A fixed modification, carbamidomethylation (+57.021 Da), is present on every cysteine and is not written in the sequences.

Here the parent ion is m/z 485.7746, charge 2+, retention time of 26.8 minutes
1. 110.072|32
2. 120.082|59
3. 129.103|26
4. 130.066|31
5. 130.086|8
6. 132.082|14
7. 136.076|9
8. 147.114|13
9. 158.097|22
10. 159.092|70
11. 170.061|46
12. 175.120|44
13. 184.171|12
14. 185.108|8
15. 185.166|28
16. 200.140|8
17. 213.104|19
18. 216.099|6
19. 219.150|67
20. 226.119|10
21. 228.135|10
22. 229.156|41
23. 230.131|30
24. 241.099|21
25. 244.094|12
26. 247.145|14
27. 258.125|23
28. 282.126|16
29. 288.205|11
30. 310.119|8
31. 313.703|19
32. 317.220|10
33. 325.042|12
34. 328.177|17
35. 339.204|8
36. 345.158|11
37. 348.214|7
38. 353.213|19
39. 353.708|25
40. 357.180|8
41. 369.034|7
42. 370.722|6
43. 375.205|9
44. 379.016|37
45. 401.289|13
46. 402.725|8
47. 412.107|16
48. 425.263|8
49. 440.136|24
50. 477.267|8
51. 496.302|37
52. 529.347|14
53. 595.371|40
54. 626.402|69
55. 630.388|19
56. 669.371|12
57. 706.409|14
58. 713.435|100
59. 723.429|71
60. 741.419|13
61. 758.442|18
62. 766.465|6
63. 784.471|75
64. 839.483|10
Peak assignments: 175.120 y1, 288.205 y2, 401.289 y3, 529.347 y4, 626.402 y5, 313.703 y5(2+), 713.435 y6, 784.471 y7, 258.125 b2, 345.158 b3, 348.214 y6-18(2+), 766.465 y7-18, 230.131 a2, 477.267 parent-17(2+), 339.204 internal PQL, 159.092 immonium W
Peptide: WASPQLLR
Confidence: 99%
Alternatives: none found
Chemical formula: C45H71N13O11
Theoretical neutral mass: 969.5396 Da
Mass error: -5.1 ppm
Explained intensity: 34%
Source protein: Ribosomal biogenesis protein LAS1L (LAS1L, Q9Y4W2)
Protein positions: 475-482
Measured neutral mass: 969.535 Da
Specificity: one end was not made by the enzyme
Order taken from the database: none

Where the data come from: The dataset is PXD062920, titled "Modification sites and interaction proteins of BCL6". Taxonomy: Homo sapiens. The sample: material: BCL6 immunocomplex gel band; extract: BCL6 immunoprecipitation, in-gel trypsin digest; treatment: bait: BCL6. The proteins had been digested by trypsin. Instrument used: Orbitrap Fusion Lumos. Fragmentation used: HCD.